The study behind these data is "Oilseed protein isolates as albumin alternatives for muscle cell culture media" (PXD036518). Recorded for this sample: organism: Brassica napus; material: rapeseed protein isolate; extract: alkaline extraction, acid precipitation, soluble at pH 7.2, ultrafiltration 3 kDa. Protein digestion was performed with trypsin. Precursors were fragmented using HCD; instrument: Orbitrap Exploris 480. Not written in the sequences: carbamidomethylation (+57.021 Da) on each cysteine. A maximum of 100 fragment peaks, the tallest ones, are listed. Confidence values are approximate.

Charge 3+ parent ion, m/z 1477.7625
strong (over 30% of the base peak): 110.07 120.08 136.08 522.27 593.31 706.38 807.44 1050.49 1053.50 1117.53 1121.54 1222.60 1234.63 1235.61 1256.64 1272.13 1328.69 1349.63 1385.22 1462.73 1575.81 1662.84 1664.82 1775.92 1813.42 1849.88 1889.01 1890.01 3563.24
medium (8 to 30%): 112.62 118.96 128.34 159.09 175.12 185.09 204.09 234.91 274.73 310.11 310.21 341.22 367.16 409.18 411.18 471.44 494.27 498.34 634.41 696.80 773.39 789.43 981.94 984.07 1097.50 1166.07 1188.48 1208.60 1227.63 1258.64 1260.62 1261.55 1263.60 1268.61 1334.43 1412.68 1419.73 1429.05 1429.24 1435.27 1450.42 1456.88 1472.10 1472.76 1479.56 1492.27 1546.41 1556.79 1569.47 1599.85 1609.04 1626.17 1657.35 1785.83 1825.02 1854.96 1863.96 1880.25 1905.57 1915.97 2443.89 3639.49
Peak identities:
imm. H 110.07
imm. Y 136.08
imm. W 159.09
y1 175.12
b3 310.11
internal-PLV 310.21
b4 409.18
a5 494.27
b5 522.27
b6 593.31
b7 706.38
y6 773.39
b8-H2O 789.43
b8 807.44
y8 1050.49
b20++ 1053.50
b21++ 1117.53
y9 1121.54
b22++ 1166.07
b23++ 1222.60
y10 1234.63
b13 1256.64
b24-NH3++ 1263.60
b24++ 1272.13
b25++ 1328.69
y11 1349.63
b26++ 1385.22
b27-H2O++ 1419.73
y12 1462.73
precursor-NH3+++ 1472.10
y13 1575.81
y14 1662.84
y15 1775.92
y33-NH3++ 1854.96
y16 1889.01
y16 13C 1890.01
b18-H2O 1915.97
Possible peptides:
1. HGDVIAITPGSAHWIYNTGDQPLVIISLLDIANYQNQLDR [99%]
Calculated mass: 4430.2659 Da
Explained intensity: 57%
Backbone bonds with an ion: 22 of 39
Observed mass: 4430.266 Da